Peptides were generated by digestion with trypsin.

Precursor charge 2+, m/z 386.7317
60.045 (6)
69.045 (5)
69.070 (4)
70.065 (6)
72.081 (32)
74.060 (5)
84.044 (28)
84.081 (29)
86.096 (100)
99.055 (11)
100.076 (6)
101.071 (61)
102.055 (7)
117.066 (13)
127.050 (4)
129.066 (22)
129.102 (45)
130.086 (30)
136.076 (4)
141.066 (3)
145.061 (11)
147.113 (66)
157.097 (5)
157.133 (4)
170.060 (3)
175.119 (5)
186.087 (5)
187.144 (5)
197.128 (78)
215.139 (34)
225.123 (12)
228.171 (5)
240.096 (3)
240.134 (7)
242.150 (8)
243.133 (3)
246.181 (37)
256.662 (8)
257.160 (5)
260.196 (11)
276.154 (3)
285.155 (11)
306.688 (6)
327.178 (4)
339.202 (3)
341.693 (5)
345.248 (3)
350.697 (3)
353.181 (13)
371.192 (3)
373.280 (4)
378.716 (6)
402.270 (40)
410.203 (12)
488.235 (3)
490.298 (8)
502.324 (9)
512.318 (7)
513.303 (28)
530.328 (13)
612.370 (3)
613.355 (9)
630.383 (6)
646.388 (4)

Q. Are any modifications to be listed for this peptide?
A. None to report.

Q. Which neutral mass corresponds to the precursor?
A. Subtract 1.00728 from the m/z and multiply the result by 2: 771.449 Da.

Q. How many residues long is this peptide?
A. Its length is 7 residues.

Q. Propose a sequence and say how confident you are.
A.
- EIQGVVK (almost certain, 99%)

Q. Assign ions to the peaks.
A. [(147.113, "y1"), (246.181, "y2"), (345.248, "y3"), (402.270, "y4"), (530.328, "y5"), (243.133, "b2"), (371.192, "b3"), (129.102, "y1-H2O"), (130.086, "y1-NH3"), (228.171, "y2-H2O"), (513.303, "y5-NH3"), (225.123, "b2-H2O"), (353.181, "b3-H2O"), (410.203, "b4-H2O"), (102.055, "a1"), (215.139, "a2"), (157.097, "int(GV)"), (186.087, "int(QG)"), (242.150, "int(IQ)"), (285.155, "int(QGV)"), (72.081, "imm V"), (84.044, "imm E-H2O"), (84.081, "imm K-NH3"), (86.096, "imm L/I"), (101.071, "imm Q")]

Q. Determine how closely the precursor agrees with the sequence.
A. Compared with the calculated m/z (386.7318), the error amounts to -0.3 ppm.

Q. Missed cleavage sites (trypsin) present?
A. No site was missed.